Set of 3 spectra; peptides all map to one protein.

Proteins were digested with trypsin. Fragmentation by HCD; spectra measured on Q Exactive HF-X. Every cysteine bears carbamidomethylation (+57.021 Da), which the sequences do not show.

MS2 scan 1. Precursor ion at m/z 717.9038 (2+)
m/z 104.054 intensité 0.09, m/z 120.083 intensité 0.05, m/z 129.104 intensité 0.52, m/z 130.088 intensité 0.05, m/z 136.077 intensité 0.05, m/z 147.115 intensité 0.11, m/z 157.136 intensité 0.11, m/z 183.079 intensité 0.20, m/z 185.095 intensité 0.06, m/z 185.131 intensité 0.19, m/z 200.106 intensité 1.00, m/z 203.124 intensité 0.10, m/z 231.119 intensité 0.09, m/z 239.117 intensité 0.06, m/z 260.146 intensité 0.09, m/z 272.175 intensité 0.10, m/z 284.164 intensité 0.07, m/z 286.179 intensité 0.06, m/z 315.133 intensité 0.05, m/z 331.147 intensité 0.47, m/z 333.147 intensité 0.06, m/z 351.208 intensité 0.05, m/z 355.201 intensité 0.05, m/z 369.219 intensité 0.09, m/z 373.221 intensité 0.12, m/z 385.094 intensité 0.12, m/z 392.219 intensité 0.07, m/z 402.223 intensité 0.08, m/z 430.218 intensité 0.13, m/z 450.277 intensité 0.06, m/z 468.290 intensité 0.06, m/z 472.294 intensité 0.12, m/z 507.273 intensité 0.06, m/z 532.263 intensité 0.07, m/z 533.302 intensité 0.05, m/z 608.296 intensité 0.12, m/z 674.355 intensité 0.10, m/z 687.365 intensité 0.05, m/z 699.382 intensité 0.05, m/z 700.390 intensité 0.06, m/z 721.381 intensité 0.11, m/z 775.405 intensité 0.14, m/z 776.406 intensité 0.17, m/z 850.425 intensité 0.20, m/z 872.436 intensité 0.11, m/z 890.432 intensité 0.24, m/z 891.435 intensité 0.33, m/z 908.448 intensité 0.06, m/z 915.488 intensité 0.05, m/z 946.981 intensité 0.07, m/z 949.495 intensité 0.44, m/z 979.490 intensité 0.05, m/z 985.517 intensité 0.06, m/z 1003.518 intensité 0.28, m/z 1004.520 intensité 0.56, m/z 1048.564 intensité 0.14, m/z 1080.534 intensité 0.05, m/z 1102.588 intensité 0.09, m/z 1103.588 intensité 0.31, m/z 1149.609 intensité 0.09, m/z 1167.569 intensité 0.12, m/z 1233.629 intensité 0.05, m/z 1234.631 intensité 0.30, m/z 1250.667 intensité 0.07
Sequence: IATTVVELSETGSK
ID confidence: high
Explained peaks: 147.115 = y1 | 392.219 = y4 | 608.296 = y6 | 721.381 = y7 | 850.425 = y8 | 949.495 = y9 | 1048.564 = y10 | 1149.609 = y11 | 1250.667 = y12 | 185.131 = b2 | 286.179 = b3 | 129.104 = y1-H2O | 130.088 = y1-NH3 | 1233.629 = y12-NH3 | 369.219 = b4-H2O | 468.290 = b5-H2O | 157.136 = a2
Another precursor seems to contribute: MKANELNALSTAEM[Oxidation]VEKEK, charge 3, m/z 718.04; its peaks: 260.146 = b2 | 533.302 = y4 | 872.436 = b8 | 908.448 = y7 | 979.490 = y8 | 1080.534 = y9 | 1167.569 = y10

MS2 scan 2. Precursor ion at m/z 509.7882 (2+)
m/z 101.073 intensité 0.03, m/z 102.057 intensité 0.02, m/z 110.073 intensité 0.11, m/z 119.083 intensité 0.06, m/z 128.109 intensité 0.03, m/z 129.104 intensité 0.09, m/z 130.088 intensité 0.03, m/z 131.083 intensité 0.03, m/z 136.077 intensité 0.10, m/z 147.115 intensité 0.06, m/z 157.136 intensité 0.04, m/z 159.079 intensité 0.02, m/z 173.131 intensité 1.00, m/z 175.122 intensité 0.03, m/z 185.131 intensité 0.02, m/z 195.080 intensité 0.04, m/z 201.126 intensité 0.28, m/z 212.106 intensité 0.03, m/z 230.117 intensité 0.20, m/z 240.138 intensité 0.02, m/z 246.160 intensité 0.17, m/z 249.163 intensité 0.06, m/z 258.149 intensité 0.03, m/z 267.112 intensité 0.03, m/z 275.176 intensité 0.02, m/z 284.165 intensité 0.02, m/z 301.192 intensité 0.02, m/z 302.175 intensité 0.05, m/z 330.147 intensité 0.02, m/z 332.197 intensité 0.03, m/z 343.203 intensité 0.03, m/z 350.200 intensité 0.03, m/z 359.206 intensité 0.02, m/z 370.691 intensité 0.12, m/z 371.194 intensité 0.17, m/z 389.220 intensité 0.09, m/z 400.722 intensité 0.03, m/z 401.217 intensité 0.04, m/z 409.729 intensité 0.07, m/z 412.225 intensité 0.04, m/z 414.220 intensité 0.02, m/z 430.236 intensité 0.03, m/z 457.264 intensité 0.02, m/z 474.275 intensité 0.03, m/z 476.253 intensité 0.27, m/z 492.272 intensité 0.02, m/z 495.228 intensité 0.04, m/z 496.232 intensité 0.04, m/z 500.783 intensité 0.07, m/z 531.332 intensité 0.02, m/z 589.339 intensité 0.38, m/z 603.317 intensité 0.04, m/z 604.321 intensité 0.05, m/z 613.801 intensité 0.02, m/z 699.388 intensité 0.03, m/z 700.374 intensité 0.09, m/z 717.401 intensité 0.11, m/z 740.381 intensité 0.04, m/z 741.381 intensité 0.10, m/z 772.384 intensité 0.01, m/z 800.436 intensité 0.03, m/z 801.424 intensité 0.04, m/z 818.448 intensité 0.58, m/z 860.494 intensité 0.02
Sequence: SITQLSGGQK
ID confidence: very high
Explained peaks: 147.115 = y1 | 275.176 = y2 | 332.197 = y3 | 389.220 = y4 | 476.253 = y5 | 589.339 = y6 | 717.401 = y7 | 359.206 = y7²⁺ | 818.448 = y8 | 409.729 = y8²⁺ | 201.126 = b2 | 302.175 = b3 | 430.236 = b4 | 129.104 = y1-H2O | 130.088 = y1-NH3 | 258.149 = y2-NH3 | 230.117 = y5-NH3²⁺ | 699.388 = y7-H2O | 700.374 = y7-NH3 | 350.200 = y7-H2O²⁺ | 800.436 = y8-H2O | 801.424 = y8-NH3 | 400.722 = y8-H2O²⁺ | 401.217 = y8-NH3²⁺ | 457.264 = y9-H2O²⁺ | 284.165 = b3-H2O | 412.225 = b4-H2O | 173.131 = a2 | 500.783 = precursor-H2O²⁺ | 330.147 = internal SGGQ | 343.203 = internal ITQ | 101.073 = Q immonium

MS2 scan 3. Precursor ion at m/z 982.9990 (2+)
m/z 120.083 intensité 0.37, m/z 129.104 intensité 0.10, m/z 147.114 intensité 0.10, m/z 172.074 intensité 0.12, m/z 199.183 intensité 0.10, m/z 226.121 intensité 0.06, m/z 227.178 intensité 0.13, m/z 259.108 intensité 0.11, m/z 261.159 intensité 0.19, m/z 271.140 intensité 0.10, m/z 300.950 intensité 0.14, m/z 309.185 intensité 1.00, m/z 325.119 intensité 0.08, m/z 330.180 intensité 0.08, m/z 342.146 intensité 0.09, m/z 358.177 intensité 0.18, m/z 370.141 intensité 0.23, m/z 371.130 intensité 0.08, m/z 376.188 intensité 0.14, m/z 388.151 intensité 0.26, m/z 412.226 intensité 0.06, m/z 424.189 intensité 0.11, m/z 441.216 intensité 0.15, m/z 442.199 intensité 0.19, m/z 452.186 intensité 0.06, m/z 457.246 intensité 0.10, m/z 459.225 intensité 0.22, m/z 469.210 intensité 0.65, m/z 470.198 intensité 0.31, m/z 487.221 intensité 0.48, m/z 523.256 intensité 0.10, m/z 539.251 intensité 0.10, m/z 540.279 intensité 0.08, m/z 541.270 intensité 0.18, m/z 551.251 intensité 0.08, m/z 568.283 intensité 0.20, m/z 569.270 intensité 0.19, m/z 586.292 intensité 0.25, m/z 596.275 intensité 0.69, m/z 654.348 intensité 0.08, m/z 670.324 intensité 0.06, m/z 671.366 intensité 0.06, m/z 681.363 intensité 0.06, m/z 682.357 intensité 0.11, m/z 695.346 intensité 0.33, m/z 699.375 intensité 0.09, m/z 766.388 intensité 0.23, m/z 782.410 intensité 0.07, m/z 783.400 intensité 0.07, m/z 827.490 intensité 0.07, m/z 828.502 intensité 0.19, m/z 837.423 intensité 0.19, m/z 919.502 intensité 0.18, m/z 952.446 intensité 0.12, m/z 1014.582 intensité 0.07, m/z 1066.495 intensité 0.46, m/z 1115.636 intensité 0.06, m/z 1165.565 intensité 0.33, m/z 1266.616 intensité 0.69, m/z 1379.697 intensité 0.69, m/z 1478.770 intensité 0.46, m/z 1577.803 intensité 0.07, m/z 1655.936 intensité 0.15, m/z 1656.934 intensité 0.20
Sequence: ESGNVVLTVNDAAVGYDNK
ID confidence: very high
Explained peaks: 147.114 = y1 | 261.159 = y2 | 376.188 = y3 | 539.251 = y4 | 596.275 = y5 | 695.346 = y6 | 766.388 = y7 | 837.423 = y8 | 952.446 = y9 | 1066.495 = y10 | 1165.565 = y11 | 1266.616 = y12 | 1379.697 = y13 | 1478.770 = y14 | 388.151 = b4 | 487.221 = b5 | 586.292 = b6 | 699.375 = b7 | 129.104 = y1-H2O | 358.177 = y3-H2O | 370.141 = b4-H2O | 469.210 = b5-H2O | 470.198 = b5-NH3 | 568.283 = b6-H2O | 569.270 = b6-NH3 | 681.363 = b7-H2O | 682.357 = b7-NH3 | 782.410 = b8-H2O | 783.400 = b8-NH3 | 459.225 = a5 | 172.074 = internal GN | 259.108 = internal SGN

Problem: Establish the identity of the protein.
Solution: ABC-F family ATP-binding cassette domain-containing protein (RAK27_09130, A0AAW9JU80, Carnobacterium maltaromaticum).

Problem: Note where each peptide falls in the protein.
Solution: SITQLSGGQK (163-172), ESGNVVLTVNDAAVGYDNK (325-343), IATTVVELSETGSK (510-523).

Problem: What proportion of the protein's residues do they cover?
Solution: 43 of 654 residues; coverage 7%.